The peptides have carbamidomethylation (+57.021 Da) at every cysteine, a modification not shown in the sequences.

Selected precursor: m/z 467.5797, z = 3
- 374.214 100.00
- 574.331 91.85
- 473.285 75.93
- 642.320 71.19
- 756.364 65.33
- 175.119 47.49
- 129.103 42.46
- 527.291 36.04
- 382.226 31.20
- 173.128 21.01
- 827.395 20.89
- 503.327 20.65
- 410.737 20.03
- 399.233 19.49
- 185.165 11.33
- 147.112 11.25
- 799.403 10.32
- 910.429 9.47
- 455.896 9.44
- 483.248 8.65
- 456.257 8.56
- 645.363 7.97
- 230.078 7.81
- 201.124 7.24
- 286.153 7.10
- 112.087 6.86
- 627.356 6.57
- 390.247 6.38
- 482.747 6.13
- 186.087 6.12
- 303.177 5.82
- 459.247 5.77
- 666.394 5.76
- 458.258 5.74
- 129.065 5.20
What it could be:
- RIEGADNATVAQR [0.99]
PTMs: none
Elemental formula: C56H97N21O21
Intensity explained: 78%
Backbone bonds with an ion: 10 of 12
Observed mass: 1399.717 Da
Peak assignments: y1 +R 175.12, y2 +Q 303.18, y3 +A 374.21, y4 +V 473.29, y5 +T 574.33, y6 +A 645.36, b3 +RIE 399.23, b4 +G 456.26, b5 +A 527.29, b6 +D 642.32, b7 +N 756.36, b8 +A 827.40, y2-NH3 286.15, y6-H2O 627.36, b9-H2O 910.43, a8 799.40, internal GA 129.07, internal TV-CO 173.13, internal NA 186.09, internal TV 201.12, internal DN 230.08, R-NH3 immonium 112.09

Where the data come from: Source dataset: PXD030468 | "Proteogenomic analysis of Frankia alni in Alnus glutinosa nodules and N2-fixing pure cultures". The sample was obtained from Frankia alni. Recorded for this sample: strain: ACN14a. Digestion protease: trypsin. What were the spectra measured on? Q Exactive HF.